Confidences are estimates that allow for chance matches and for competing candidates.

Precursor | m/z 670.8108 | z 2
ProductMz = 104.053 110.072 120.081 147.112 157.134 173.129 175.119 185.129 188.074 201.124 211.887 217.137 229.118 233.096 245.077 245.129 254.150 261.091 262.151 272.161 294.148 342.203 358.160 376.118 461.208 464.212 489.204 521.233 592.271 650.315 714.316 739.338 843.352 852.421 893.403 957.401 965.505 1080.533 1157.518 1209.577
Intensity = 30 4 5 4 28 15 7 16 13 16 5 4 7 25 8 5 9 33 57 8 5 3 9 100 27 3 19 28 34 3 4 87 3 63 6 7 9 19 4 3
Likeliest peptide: MEDIIFAGSDSR (very strong, 99%)
Formula: C56H89N15O21S
Monoisotopic mass: 1339.6078 Da
Precursor mass error: -0.6 ppm
Explained intensity: 81%
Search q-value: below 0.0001
Organism: Bacillus subtilis
Order taken from the database: S9-D10
Peak identities: {"y1": 175.12, "y2": 262.15, "y4": 464.21, "y5": 521.23, "y6": 592.27, "y7": 739.34, "y8": 852.42, "y9": 965.51, "y10": 1080.53, "y11": 1209.58, "b2": 261.09, "b3": 376.12, "b4": 489.20, "a2": 233.10, "a4": 461.21, "internal DI-CO": 201.12, "internal DI": 229.12, "internal ED": 245.08, "internal DII": 342.20, "internal EDI": 358.16, "immonium M": 104.05, "immonium F": 120.08}

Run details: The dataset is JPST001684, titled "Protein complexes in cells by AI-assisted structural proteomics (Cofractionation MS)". Organism: Bacillus subtilis subsp. subtilis str. 168. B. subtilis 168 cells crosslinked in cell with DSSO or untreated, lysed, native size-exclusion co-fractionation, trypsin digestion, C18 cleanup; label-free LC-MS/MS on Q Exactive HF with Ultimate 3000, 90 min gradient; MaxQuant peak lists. Experimental condition: strain: 168. Proteolysis was carried out with trypsin.